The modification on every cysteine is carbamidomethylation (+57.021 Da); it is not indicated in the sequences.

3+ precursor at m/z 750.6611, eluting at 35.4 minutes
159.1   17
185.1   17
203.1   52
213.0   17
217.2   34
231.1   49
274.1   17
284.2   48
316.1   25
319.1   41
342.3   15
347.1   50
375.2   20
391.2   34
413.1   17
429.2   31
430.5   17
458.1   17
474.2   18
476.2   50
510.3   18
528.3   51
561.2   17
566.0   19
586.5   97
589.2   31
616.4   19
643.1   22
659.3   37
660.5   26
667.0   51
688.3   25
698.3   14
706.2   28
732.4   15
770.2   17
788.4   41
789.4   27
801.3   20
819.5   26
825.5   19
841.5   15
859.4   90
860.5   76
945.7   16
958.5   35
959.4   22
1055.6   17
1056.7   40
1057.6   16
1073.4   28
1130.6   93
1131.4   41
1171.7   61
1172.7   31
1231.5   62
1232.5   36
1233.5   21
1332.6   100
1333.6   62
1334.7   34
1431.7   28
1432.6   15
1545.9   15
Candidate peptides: {"TECWELVTTGDVAEMEDHK": 0.99}
Molecular formula: C94H144N24O36S2 | Calculated mass: 2248.9616 Da | Precursor mass error: -0.1 ppm | Matched intensity: 59% | Measured neutral mass: 2248.961 Da | Order not fixed by the main ion series: T1-E2, W4-E5, E16-D17, H18-K19
Matched peaks: 1332.6 (y12), 1130.6 (y10), 859.4 (y7), 1231.5 (y11), 1333.6 (y12 isotope), 203.1 (a2), 528.3 (y4), 667.0 (y12^2), 231.1 (b2), 284.2 (y2), 1131.4 (y10 isotope), 788.4 (y6), 659.3 (y5), 1232.5 (y11 isotope), 958.5 (y8), 391.2 (b3), 589.2 (b10^2), 1073.4 (y9), 706.2 (b5), 1431.7 (y13), 789.4 (y6 isotope), 819.5 (b6), 688.3 (b5-H2O), 959.4 (y8 isotope), 801.3 (b6-H2O), 616.4 (y11^2), 566.0 (y10^2), 430.5 (y7^2), 213.0 (b2-H2O), 770.2 (y6-H2O), 159.1 (imm W), 561.2 (b9^2), 841.5 (y7-H2O), 1432.6 (y13 isotope)

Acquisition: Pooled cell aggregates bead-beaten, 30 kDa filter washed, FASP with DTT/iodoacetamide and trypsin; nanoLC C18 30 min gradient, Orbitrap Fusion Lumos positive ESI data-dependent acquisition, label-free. Recorded for this sample: organism: enrichment culture (Acetobacterium wieringae and Comamonas sp.); material: cells; medium: H2/bicarbonate minimal medium; treatment: isoprene; time: 10 days. Proteins were proteolysed with trypsin. Which instrument and fragmentation? Orbitrap Fusion Lumos and HCD. Expect fragment mass errors of up to 0.5 m/z.